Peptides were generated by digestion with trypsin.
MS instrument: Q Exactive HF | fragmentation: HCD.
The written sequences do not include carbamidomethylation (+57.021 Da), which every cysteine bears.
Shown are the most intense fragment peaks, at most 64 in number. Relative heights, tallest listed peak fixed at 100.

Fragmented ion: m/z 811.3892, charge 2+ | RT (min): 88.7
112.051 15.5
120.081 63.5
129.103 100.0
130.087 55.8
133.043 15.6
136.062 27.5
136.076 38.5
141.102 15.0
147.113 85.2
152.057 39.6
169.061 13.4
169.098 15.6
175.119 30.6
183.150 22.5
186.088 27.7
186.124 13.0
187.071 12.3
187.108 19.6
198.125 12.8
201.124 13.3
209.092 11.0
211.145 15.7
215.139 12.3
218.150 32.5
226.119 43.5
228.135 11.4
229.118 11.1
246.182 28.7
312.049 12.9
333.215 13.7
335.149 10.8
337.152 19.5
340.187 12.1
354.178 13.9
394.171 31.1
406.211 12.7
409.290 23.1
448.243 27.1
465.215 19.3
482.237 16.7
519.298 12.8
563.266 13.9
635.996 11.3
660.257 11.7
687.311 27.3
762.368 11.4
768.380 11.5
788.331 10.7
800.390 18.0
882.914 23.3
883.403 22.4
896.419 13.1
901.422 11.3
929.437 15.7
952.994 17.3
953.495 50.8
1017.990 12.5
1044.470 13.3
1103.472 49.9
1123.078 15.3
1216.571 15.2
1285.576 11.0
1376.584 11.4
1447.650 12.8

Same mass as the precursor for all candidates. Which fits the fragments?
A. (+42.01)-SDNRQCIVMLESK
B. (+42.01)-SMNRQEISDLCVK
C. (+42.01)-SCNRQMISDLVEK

Answer: B
Tally of matched b and y ions: 1 for A, 10 for B and 1 for C.

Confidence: very high, 99%
Identified fragments: 129.103 y1-18 | 147.113 y1 | 130.087 y1-17 | 1103.472 b9 | 246.182 y2 | 883.403 b7-18 | 482.237 y8^2+ | 133.043 imm C(cam) | 1216.571 b10 | 519.298 y4 | 406.211 y3 | 1376.584 b11 | 901.422 b7 | 788.331 b6